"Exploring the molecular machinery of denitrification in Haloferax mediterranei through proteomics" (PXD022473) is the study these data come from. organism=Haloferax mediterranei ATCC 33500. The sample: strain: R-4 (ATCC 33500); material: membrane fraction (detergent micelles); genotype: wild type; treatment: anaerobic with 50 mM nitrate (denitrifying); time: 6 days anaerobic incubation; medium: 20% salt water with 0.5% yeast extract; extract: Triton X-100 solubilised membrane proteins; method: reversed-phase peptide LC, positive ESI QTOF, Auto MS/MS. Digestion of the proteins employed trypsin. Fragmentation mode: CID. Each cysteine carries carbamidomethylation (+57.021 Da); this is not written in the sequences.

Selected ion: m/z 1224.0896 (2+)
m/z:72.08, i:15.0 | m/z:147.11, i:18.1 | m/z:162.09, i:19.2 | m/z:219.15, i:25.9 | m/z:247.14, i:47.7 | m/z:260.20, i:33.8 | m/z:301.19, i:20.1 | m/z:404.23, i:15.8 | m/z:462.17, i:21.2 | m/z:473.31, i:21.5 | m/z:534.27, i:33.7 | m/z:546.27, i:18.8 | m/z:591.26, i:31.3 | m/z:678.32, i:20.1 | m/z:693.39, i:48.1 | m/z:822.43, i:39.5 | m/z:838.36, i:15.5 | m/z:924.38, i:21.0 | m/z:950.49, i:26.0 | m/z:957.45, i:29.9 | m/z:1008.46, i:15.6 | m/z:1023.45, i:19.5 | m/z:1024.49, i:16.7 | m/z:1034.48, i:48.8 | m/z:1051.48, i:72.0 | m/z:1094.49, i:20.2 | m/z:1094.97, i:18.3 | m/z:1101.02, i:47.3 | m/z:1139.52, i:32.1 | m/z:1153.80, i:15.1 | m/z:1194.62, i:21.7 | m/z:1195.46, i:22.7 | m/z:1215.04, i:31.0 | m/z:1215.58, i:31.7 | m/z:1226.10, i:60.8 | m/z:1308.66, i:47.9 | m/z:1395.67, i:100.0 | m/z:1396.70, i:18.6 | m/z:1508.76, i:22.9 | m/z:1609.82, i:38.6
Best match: FVVGMGSCTISGGPFQEGYNVIK, 0.99
Chemical formula: C109H167N27O33S2
Mass error: -0.6 ppm
Intensity explained: 68%
Neutral mass: 2446.165 Da
Residues whose order the peaks leave open: F1-V2, G4-M5, G6-S7, P14-F15, G18-Y19, N20-V21
Fragment assignments: Imm-V = 72.08 | y1 = 147.11 | a2 = 219.15 | b2 = 247.14 | y2 = 260.20 | y4 = 473.31 | b5 = 534.27 | b7 = 678.32 | y6 = 693.39 | y7 = 822.43 | b8 = 838.36 | y8 = 950.49 | y18^2 = 957.45 | b10-H2O = 1034.48 | y20^2 = 1051.48 | y21^2 = 1101.02 | b11 = 1139.52 | y10 = 1194.62 | parent-NH3^2 = 1215.58 | y12 = 1308.66 | y13 = 1395.67 | y14 = 1508.76 | y15 = 1609.82